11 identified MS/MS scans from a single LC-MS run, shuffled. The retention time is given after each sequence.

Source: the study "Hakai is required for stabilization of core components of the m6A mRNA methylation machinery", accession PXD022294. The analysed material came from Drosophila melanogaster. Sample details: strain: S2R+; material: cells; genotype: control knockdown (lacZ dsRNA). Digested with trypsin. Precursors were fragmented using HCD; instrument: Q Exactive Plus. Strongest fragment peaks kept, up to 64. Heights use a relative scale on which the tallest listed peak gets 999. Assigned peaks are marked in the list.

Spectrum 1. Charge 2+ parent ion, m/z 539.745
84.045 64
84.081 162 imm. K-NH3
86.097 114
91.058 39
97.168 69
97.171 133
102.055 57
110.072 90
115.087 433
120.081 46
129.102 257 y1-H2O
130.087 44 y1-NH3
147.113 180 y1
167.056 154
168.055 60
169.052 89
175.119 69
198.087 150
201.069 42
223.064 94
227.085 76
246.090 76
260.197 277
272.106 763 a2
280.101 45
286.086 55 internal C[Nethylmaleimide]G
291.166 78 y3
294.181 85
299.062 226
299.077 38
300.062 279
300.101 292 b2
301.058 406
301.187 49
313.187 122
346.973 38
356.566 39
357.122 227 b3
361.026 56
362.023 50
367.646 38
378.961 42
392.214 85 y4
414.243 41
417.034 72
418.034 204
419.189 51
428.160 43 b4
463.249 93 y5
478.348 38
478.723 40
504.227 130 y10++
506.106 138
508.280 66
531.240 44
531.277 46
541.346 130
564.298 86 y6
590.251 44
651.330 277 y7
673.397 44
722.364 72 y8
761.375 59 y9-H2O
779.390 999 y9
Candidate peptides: {"AC[Nethylmaleimide]GASTATGSK": "99%"}
tR = 29.9 min

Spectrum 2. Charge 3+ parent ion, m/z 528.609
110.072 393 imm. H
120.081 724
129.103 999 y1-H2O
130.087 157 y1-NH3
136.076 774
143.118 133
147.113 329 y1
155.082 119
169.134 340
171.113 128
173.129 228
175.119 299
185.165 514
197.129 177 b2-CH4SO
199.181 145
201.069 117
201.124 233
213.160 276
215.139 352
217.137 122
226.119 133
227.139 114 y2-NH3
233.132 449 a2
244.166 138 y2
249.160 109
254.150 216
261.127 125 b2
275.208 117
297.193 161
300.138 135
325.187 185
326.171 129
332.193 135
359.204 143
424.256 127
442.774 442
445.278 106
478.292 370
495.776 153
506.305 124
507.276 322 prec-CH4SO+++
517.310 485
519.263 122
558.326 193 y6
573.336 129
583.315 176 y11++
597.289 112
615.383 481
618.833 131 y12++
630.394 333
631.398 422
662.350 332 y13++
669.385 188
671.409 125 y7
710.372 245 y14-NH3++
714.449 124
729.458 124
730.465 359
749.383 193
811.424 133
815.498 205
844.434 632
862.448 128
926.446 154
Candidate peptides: {"M[Oxidation]LSAVEEHLGSLGPK": "99%"}
tR = 115.2 min

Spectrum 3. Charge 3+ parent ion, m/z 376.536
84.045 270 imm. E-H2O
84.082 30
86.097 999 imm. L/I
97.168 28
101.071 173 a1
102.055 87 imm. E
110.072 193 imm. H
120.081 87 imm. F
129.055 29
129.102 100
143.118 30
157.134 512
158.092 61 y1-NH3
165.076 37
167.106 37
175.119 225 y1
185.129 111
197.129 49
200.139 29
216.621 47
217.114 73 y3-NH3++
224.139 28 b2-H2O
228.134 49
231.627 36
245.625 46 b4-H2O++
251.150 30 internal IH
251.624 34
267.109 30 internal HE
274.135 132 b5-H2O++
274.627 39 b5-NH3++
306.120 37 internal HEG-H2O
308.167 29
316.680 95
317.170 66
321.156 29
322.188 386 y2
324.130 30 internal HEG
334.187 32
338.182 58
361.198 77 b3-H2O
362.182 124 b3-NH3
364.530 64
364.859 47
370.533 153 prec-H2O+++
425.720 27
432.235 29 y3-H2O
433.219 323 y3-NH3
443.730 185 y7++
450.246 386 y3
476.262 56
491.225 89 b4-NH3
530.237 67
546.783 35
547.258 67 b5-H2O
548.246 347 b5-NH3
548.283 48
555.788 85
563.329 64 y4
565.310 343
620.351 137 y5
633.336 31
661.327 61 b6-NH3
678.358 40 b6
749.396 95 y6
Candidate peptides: {"QIHEGLQFR": "99%"}
tR = 74.6 min

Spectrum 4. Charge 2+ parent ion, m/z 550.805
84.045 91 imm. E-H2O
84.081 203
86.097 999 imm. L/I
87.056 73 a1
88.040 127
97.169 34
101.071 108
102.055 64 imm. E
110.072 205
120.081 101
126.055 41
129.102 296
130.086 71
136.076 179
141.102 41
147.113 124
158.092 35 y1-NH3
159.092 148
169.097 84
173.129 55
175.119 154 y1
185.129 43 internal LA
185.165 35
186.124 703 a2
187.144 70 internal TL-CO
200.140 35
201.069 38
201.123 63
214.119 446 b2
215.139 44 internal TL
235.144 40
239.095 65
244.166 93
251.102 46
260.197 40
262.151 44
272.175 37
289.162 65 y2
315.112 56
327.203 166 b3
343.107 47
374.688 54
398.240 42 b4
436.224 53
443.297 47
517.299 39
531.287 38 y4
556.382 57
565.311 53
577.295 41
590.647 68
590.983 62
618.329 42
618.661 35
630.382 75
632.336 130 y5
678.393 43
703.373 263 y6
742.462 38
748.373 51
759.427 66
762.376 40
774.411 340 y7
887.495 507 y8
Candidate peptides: {"NVLAATLENR": "99%"}
tR = 103.2 min

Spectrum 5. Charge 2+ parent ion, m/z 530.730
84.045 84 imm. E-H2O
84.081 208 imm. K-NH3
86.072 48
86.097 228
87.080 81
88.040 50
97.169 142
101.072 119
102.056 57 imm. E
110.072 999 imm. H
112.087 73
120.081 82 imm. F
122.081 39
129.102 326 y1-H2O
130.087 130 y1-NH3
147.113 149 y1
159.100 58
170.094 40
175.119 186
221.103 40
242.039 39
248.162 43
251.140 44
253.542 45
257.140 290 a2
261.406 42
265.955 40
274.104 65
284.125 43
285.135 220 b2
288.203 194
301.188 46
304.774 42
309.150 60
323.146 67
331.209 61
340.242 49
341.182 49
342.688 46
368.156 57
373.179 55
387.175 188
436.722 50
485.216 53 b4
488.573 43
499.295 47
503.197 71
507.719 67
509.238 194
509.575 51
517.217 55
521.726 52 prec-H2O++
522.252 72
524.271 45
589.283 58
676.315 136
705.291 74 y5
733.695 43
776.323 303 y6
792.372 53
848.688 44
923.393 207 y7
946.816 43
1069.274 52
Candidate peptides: {"HFAENC[Nethylmaleimide]SK": "99%"}
tR = 37.4 min

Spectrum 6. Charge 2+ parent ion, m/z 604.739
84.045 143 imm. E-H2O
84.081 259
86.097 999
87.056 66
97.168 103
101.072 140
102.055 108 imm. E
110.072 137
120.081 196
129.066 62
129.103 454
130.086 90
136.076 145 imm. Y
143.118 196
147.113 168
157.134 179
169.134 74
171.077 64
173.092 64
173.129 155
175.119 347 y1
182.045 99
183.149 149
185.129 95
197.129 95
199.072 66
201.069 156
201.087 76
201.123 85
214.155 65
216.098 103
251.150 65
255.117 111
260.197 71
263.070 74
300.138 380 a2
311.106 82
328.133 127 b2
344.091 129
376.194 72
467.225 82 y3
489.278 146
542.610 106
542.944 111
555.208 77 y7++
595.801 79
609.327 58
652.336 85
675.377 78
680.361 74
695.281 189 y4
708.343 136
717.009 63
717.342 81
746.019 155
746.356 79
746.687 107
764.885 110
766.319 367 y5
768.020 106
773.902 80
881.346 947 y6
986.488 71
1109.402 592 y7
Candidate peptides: {"VC[Nethylmaleimide]DAC[Nethylmaleimide]YER": "99%"}
tR = 95.6 min

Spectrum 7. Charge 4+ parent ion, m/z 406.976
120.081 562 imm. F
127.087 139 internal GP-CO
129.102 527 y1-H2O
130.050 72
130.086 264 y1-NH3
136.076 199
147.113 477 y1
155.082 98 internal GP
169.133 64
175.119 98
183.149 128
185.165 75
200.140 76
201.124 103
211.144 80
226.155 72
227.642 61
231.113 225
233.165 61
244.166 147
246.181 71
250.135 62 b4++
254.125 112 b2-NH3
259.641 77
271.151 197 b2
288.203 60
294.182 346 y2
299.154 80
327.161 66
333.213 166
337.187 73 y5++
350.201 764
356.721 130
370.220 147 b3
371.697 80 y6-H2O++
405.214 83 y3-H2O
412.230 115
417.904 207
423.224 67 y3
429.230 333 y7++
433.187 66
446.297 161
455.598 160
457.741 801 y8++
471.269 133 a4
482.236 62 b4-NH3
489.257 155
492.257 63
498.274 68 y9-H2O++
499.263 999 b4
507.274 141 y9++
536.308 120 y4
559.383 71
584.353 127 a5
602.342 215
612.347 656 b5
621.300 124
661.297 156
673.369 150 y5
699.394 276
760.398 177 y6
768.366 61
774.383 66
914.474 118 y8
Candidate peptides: {"NRVELVGPSHIEFK": "99%"}
tR = 108.4 min

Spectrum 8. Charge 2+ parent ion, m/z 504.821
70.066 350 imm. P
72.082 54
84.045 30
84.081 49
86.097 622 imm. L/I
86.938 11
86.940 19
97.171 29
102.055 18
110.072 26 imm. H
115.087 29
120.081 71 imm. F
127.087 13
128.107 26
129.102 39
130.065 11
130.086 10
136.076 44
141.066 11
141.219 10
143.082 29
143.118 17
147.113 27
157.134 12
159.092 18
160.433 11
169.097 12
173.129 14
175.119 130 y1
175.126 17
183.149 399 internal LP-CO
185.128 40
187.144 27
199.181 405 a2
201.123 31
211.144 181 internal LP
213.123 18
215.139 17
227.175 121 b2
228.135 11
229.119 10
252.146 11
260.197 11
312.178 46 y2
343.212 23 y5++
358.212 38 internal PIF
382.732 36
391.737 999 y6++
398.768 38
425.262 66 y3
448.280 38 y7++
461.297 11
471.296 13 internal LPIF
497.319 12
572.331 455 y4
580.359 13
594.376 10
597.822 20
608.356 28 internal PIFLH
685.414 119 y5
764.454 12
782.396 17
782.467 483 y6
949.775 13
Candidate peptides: {"LLPIFLHR": "99%"}
tR = 142.3 min

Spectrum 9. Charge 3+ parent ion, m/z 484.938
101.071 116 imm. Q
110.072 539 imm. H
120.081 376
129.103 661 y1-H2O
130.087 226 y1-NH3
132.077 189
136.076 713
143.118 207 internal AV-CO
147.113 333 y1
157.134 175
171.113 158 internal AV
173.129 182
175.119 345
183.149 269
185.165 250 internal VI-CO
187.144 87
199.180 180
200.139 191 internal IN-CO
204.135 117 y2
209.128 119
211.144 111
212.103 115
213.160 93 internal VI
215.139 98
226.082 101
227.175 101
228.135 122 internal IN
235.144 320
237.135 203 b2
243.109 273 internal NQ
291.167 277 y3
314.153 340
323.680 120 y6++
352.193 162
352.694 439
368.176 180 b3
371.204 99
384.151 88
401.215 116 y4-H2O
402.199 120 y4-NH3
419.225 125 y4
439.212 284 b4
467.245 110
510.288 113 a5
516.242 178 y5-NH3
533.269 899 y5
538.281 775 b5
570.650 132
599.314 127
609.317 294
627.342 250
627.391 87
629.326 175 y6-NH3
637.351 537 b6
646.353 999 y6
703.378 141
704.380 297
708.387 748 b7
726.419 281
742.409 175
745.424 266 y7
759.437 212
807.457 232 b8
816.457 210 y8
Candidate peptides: {"VHMAVVAVINQSGK": "99%"}
tR = 105.8 min

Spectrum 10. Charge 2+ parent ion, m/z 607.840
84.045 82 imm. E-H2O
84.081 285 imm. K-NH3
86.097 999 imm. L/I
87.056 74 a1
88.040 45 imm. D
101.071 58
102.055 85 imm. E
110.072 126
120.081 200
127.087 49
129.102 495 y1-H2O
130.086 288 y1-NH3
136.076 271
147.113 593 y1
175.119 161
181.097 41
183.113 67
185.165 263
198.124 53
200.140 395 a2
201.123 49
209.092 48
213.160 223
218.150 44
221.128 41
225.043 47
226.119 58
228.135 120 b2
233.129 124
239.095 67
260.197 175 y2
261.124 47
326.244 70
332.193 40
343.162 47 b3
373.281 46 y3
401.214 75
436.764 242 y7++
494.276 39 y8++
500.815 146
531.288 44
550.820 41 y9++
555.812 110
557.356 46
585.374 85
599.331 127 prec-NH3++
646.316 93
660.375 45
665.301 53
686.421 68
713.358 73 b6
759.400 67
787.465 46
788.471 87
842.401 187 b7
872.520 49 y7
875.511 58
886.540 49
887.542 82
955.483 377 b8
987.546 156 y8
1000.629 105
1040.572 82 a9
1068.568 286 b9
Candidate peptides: {"NIDVRDELLK": "99%"}
tR = 111.8 min

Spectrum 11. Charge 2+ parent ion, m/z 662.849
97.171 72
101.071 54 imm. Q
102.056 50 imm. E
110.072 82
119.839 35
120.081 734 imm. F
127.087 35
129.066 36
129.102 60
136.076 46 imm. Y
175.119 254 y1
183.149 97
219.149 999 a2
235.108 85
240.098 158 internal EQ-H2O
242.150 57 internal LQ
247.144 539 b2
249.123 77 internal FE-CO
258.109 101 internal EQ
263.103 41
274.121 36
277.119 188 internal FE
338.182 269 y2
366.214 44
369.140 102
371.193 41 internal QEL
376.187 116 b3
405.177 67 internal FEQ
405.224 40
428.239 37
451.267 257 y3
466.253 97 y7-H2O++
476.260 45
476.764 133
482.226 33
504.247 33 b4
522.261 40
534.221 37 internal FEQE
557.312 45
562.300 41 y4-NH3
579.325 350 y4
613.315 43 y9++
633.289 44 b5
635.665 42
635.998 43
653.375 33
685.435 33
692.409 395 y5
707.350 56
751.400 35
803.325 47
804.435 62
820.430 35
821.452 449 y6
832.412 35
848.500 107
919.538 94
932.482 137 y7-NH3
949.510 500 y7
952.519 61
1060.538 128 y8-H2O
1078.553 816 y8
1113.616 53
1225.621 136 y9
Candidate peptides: {"VFEQELQLYR": "99%"}
tR = 136.7 min